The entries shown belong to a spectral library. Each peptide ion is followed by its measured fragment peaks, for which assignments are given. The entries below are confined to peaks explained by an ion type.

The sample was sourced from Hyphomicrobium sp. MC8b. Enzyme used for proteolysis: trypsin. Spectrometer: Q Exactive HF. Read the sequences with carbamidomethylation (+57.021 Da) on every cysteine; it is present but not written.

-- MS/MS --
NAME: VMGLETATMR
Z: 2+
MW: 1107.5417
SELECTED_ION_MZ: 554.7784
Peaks
84.045/3 Imm-E-H2O,
86.097/57 Imm-L/I,
104.053/24 Imm-M,
112.087/5 Imm-R-NH3,
143.118/16 GL-CO internal,
158.092/5 y1-NH3,
161.074/3 MG-CO internal,
171.113/9 GL internal,
175.118/32 y1,
189.069/10 MG internal,
203.121/93 a2,
231.116/25 b2,
233.094/3 TM internal,
288.138/31 b3,
289.134/5 y2-NH3,
306.158/3 y2,
390.182/4 y3-NH3,
407.207/4 y3,
478.243/9 y4,
579.292/39 y5,
690.319/9 y6-H2O,
708.331/43 y6,
821.414/11 y7,
860.424/5 y8-H2O,
878.440/100 y8,
1009.475/11 y9
Confidence in the match: 0.99

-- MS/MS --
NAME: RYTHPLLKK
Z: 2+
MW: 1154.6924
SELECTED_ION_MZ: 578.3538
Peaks
84.081/53 Imm-K-NH3,
86.097/29 Imm-L/I,
110.072/41 Imm-H,
129.102/100 y1-H2O,
130.086/23 y1-NH3,
147.113/26 y1,
275.209/11 y2,
279.642/9 b4^2,
328.171/13 b5^2,
384.713/16 b6^2,
388.289/3 y3,
421.219/4 b3,
530.280/9 a4,
541.251/3 b4-NH3,
558.277/69 b4,
638.310/5 b5-NH3,
740.420/19 a6,
751.384/3 b6-NH3,
768.409/15 b6,
853.504/32 a7,
881.494/14 b7,
1009.576/5 b8
Confidence in the match: 0.98

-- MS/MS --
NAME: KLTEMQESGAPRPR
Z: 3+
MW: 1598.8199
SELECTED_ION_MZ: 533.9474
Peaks
129.113/9 Imm-R,
175.119/20 y1,
224.175/7 b2-H2O,
225.160/11 b2-NH3,
242.187/8 b2,
263.165/6 y4^2,
272.172/28 y2,
370.710/33 y7^2,
389.149/8 EMQ internal,
490.748/12 y9-NH3^2,
499.257/24 y9^2,
508.297/44 y4-NH3,
525.326/8 y4,
564.785/37 y10^2,
579.334/8 y5-NH3,
629.301/21 y11^2,
636.354/21 y6-NH3,
653.385/8 y6,
670.825/7 y12-H2O^2,
671.327/7 y12-NH3^2,
679.826/100 y12^2,
713.355/8 b13^2,
723.388/40 y7-NH3,
727.362/7 y13-H2O^2,
727.867/9 y13-NH3^2,
736.369/46 y13^2,
740.419/35 y7,
852.435/37 y8-NH3,
869.468/16 y8,
980.488/25 y9-NH3,
997.521/7 y9
Confidence in the match: 0.99

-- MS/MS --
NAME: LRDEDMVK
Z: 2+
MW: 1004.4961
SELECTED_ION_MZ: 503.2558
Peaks
72.081/50 Imm-V,
84.045/3 Imm-E-H2O,
84.081/45 Imm-K-NH3,
86.097/15 Imm-L/I,
102.056/6 Imm-E,
104.053/28 Imm-M,
112.087/2 Imm-R-NH3,
129.102/42 y1-H2O,
130.086/49 y1-NH3,
147.113/53 y1,
228.172/2 y2-H2O,
246.181/5 y2,
253.166/9 b2-NH3,
270.192/3 b2,
360.104/2 DED internal,
377.221/2 y3,
514.266/5 b4,
612.263/3 b5-NH3,
629.289/100 b5,
732.331/6 a6,
760.330/35 b6,
831.403/15 a7,
859.395/3 b7
Confidence in the match: 0.98

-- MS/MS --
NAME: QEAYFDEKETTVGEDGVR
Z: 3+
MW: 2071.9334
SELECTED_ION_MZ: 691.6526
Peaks
158.093/8 y1-NH3,
175.119/31 y1,
187.071/5 GE internal,
207.114/17 AY-CO internal,
230.114/14 a2,
235.107/7 AY internal,
240.099/24 b2-H2O,
240.133/34 EK-H2O internal,
241.081/15 b2-NH3,
245.078/4 DE internal,
258.108/8 b2,
258.144/4 EK internal,
263.103/8 FD internal,
311.136/21 b3-H2O,
312.119/5 b3-NH3,
329.146/5 b3,
331.208/100 y3,
446.233/19 y4,
474.200/7 b4-H2O,
475.186/7 b4-NH3,
575.277/13 y5,
632.301/78 y6,
731.363/34 y7,
736.293/22 b6-H2O,
737.271/6 b6-NH3,
832.418/29 y8,
865.347/15 b7-H2O,
933.462/53 y9,
1044.492/7 y10-H2O,
1062.500/44 y10,
1190.595/7 y11
Confidence in the match: 0.99

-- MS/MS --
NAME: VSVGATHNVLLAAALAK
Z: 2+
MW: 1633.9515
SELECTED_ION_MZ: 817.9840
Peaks
129.102/87 y1-H2O,
130.086/36 y1-NH3,
147.113/65 y1,
157.133/39 LA-CO internal,
185.129/31 LA internal,
187.108/17 b2,
201.123/27 y2-NH3,
218.149/100 y2,
244.130/14 SVG internal,
268.166/9 b3-H2O,
315.167/12 SVGA internal,
327.203/17 NVL internal,
331.233/28 y3,
402.271/11 y4,
473.309/12 y5,
537.318/9 b11-H2O^2,
544.348/11 y6,
546.311/15 b11^2,
560.846/11 y11^2,
581.835/17 b12^2,
657.431/11 y7,
724.934/13 y15^2,
766.382/17 b8,
770.514/14 y8,
808.985/9 prec-H2O^2,
865.445/33 b9,
978.528/41 b10,
983.618/38 y10,
1091.613/33 b11,
1120.681/15 y11,
1162.664/12 b12,
1233.695/16 b13,
1304.723/33 b14
Confidence in the match: 0.99